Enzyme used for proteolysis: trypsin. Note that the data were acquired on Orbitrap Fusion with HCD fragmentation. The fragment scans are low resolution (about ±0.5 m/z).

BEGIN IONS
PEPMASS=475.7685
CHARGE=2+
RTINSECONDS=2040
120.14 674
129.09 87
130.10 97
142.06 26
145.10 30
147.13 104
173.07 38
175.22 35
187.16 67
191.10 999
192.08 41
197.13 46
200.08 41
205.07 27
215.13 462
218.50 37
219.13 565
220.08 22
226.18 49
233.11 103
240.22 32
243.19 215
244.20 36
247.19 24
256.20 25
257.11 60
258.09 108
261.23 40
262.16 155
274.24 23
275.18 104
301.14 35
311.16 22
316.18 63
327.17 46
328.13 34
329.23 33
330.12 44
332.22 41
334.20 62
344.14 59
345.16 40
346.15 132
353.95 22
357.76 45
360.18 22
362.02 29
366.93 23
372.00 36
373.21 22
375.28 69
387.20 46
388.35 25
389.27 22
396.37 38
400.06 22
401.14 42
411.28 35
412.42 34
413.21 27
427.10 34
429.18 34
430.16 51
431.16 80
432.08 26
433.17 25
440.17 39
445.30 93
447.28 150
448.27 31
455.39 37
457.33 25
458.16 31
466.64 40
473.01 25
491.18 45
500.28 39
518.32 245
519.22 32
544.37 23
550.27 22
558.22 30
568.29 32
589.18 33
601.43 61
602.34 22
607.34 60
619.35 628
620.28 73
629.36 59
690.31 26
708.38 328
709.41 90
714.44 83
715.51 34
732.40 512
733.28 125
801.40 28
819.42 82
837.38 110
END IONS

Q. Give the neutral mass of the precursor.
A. Neutral mass = 2 × (m/z − 1.00728) = 949.522 Da.

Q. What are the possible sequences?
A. AFLTATAQK 99%

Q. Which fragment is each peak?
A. Imm-F 120.14, y1-18 129.09, y1-17 130.10, y1 147.13, a2 191.10, y4-18^2 215.13, b2 219.13, y2-17 258.09, y2 275.18, b3 332.22, y3 346.15, y4 447.28, y4+i 448.27, y5-18 500.28, y5 518.32, y5+i 519.22, y6 619.35, y6+i 620.28, y7-18 714.44, y7 732.40, y7+i 733.28

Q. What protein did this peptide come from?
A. M20/M25/M40 family metallo-hydrolase (HKX05_11845, A0A7Y7QUU6, Sphingomonas sanguinis), residues 273 to 281; the same sequence is also encoded elsewhere (other genes: 4).

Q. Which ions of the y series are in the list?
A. y1, y2, y3, y4, y5, y6 and y7.